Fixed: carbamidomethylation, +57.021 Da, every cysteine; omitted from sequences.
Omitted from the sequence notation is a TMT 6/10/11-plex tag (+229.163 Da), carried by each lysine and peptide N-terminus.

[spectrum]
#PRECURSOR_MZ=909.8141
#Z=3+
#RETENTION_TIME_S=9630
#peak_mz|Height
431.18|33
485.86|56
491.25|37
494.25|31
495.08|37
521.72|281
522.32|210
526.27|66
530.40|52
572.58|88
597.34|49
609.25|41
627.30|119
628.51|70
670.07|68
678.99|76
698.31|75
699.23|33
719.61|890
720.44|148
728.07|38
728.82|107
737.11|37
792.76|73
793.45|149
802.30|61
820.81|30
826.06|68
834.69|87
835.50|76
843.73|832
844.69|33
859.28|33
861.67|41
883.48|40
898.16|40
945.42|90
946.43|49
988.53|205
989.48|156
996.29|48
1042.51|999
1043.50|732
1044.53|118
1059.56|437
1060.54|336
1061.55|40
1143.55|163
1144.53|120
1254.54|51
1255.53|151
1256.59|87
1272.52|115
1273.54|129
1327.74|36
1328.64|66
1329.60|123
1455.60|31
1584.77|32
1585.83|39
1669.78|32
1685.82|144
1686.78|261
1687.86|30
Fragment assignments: 494.25 y(4) | 945.42 y(9) | 1042.51 y(10) +P | 521.72 y(10)++ | 1143.55 y(11) +T | 572.58 y(11)++ | 1272.52 y(12) +E | 737.11 y(14)++ +TV | 802.30 b(5) | 988.53 b(7) +SV | 1059.56 b(8) +A | 1584.77 b(13) | 1685.82 b(14) +T | 843.73 b(14)++ | 1254.54 y(12)-H2O | 826.06 y(16)-H2O++ | 719.61 b(12)-H2O++ | 728.82 b(12)++ or y(14)-NH3++ | 834.69 b(14)-H2O++ or y(16)++ | 1255.53 y(12)-NH3 or b(10) | 946.43 y(9) iso1 | 989.48 b(7) iso1 | 1043.50 y(10) iso1 | 1060.54 b(8) iso1 | 1144.53 y(11) iso1 | 1585.83 b(13) iso1
Call: LAECVSVAPVTVETPPEPGATAFR
Match confidence: high, 90%
Next best: none
Elemental formula: C118[13C]4H196N29[15N]O38S
Precursor mass error: +1.9 ppm
Share of listed intensity explained: 70%
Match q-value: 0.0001
Source protein: Docking protein 1 (DOK1, Q99704)
Observed mass: 2726.420 Da

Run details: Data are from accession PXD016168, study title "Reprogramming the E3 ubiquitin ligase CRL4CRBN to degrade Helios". Sample origin: Homo sapiens. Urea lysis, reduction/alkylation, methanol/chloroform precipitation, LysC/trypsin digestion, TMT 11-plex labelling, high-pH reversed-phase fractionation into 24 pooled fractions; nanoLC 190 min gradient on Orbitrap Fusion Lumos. Recorded for this sample: run type: fraction series; strain: Jurkat; material: cells; health: T-cell acute lymphoblastic leukemia cell line; time: 4 hours; tmt channels: vehicle (DMSO) x3, ALV1 1 µM, ALV2 1 µM; fraction: 6. Digestion: trypsin. Recorded with CID fragmentation (instrument: Orbitrap Fusion Lumos). Expect fragment mass errors of up to 0.5 m/z.